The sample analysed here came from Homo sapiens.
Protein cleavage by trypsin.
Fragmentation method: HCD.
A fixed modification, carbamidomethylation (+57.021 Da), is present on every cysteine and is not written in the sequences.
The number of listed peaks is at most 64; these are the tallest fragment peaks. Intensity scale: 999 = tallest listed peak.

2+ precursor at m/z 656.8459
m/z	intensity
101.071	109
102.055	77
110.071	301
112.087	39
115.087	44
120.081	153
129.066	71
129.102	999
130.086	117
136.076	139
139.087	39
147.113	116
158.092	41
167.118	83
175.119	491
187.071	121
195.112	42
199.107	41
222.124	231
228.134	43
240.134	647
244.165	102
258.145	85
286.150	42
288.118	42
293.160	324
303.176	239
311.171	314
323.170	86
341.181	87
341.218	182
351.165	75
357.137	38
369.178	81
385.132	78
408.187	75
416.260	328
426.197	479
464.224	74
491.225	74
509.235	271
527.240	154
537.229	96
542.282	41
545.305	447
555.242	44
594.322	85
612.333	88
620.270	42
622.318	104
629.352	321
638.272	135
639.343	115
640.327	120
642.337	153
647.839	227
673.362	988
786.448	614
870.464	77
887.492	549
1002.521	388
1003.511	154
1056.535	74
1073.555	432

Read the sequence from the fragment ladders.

Precursor m/z = 656.8459, charge = 2+, neutral mass = 1311.677 Da.

y series, C-terminal residue first, counted from water plus a proton (19.018):
y1 175.119: +156.101 = R
y2 303.176: +128.057 = Q
y3 416.260: +113.084 = L/I
y4 545.305: +129.045 = E
y5 673.362: +128.057 = Q
y6 786.448: +113.086 = L/I
y7 887.492: +101.044 = T
y8 1002.521: +115.029 = D
y9 1073.555: +71.034 = A
What is left from the last y ion to MH+: 239.13 = unidentified residues

b-ion series, N-terminus onward, starting at 1.007 (a proton):
b? 240.134: +239.127 = unidentified residues
b? 311.171: +71.037 = A
b? 426.197: +115.026 = D
b? 527.240: +101.043 = T
b? 640.327: +113.087 = L/I

The steps fix {239.127}ADTLQELQR, where a mass stands for residues that they leave open. Read L as L or I.

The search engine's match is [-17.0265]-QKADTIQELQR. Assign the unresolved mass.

239.127 Da is [-17.0265]-QK, whose residues add up to 239.127.
Total: 1311.678 Da calculated, 1311.677 Da from the precursor.

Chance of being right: 0.99
Fragment matches: 101.071 -> Imm-Q | 102.055 -> Imm-E | 112.087 -> Imm-R-NH3 | 158.092 -> y1-NH3 | 175.119 -> y1 | 187.071 -> int AD | 222.124 -> b2-H2O | 240.134 -> b2 | 286.150 -> y2-NH3 | 288.118 -> int ADT | 293.160 -> b3-H2O | 303.176 -> y2 | 311.171 -> b3 | 408.187 -> b4-H2O | 416.260 -> y3 | 426.197 -> b4 | 509.235 -> b5-H2O | 527.240 -> b5 | 545.305 -> y4 | 612.333 -> a6 | 622.318 -> b6-H2O | 640.327 -> b6 | 647.839 -> precursor-H2O(2+) | 673.362 -> y5 | 786.448 -> y6 | 870.464 -> y7-NH3 | 887.492 -> y7 | 1002.521 -> y8 | 1056.535 -> y9-NH3 | 1073.555 -> y9